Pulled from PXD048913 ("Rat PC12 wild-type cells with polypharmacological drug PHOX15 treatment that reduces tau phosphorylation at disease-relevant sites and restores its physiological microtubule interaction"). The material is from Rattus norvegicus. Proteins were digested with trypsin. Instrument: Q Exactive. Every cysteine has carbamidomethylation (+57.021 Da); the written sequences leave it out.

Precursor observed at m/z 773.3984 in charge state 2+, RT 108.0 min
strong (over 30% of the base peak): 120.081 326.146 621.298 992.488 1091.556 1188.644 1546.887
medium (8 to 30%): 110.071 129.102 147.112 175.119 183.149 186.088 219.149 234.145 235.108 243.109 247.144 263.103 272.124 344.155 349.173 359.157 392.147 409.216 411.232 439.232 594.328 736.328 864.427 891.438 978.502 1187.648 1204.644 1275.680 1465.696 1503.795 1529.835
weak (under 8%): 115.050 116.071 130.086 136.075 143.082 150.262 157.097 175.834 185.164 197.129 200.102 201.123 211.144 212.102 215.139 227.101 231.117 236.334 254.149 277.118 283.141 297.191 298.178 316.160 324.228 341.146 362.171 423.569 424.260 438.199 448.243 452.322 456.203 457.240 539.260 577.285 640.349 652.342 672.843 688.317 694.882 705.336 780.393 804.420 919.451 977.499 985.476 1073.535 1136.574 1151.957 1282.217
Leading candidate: (carb)-DISPLLKDPDSFR
P(correct): 0.60
Measured neutral mass: 1544.782 Da
Fragment ions:
ion	m/z
y1	175.119
y3	409.216
y5	621.298
y6	736.328
y7	864.427
y8	977.499
y10	1187.648
y10^2	594.328
b2	272.124
b3	359.157
b4	456.203
b3-18	341.146
b4-18	438.199
internal ISP	298.178
internal PLL	324.228
internal PLLK	452.322
immonium F	120.081